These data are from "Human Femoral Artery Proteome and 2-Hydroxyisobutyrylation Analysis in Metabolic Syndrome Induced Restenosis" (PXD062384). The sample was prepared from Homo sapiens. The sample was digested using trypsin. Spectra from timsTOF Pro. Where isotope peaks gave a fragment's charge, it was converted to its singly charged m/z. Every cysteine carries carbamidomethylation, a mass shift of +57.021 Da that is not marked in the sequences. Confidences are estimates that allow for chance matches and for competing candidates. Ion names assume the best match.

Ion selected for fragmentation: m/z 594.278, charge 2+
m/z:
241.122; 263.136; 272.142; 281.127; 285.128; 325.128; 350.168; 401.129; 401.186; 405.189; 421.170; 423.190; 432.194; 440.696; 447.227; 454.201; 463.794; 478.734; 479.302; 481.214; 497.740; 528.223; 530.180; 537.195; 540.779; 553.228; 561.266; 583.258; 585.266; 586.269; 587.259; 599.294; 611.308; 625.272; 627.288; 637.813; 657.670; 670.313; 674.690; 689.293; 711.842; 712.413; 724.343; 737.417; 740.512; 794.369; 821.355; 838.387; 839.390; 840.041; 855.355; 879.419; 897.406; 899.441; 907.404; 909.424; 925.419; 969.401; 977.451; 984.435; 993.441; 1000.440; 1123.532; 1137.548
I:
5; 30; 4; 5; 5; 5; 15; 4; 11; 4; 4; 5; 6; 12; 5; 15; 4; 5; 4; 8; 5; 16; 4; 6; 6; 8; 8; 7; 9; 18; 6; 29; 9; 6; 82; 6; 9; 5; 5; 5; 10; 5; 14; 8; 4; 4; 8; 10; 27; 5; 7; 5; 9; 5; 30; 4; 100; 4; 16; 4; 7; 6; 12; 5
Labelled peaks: y2 +PF = 263.136; y3 +S = 350.168; y5 +PN = 561.266; b5 = 528.223; b6 +V = 627.288; b7 +P = 724.343; b8 +N = 838.387; b9 +S = 925.419; y8-NH3 = 909.424; b8-NH3 = 821.355; b9-H2O = 907.404; b9-H2O++ = 454.201; a6 = 599.294; p-H2O++ = 585.266
Match: FGGEHVPNSPF, probability 99%
Calculated mass: 1186.5407 Da; Share of listed intensity explained: 52%; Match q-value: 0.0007; Species: Homo sapiens